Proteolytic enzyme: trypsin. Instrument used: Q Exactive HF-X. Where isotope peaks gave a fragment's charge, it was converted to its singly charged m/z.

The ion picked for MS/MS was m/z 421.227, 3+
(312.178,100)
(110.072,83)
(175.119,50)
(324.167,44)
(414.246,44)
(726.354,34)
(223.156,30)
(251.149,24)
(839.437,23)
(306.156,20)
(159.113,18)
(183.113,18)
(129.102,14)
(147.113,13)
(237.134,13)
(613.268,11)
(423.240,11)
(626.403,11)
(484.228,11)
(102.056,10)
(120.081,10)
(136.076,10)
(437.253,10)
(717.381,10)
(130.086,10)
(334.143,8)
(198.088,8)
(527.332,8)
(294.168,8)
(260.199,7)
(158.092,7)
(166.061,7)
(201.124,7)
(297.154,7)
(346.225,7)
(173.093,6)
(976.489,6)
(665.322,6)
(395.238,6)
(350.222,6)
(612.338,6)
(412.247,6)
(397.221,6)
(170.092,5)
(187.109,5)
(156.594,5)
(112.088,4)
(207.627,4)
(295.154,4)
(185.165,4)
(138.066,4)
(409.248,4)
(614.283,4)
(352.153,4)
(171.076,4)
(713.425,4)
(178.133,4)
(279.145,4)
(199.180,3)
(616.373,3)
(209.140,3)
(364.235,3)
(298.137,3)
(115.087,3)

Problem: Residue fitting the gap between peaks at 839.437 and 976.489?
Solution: The gap equals 137.052 and corresponds to histidine (H), which has a residue mass of 137.059.

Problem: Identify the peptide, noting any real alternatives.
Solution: VSVHIIEGDHR
Confidence in the match: 99%

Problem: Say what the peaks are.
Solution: y2 = 312.178 | immonium H = 110.072 | y1 = 175.119 | internal SVH = 324.167 | y6 = 726.354 | internal HI-28 = 223.156 | internal HI = 251.149 | y7 = 839.437 | internal SVH-18 = 306.156 | a2 = 159.113 | internal VH = 237.134 | y5 = 613.268 | b4 = 423.240 | y4 = 484.228 | immonium E = 102.056 | internal SVHI = 437.253 | y2-18 = 294.168 | y1-17 = 158.092 | y8 = 976.489 | a4 = 395.238 | internal VHI = 350.222 | b2 = 187.109 | y2^2 = 156.594 | immonium R-17 = 112.088 | y2-17 = 295.154 | internal VH-28 = 209.140 | internal HII = 364.235 | y5-18^2 = 298.137

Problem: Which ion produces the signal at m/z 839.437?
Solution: You are looking at y7 at m/z 839.437, which corresponds to the last 7 residues (IIEGDHR), charge 1+.

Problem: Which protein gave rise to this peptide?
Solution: Fatty acid synthase (Fasn, P12785), residues 2466 to 2476.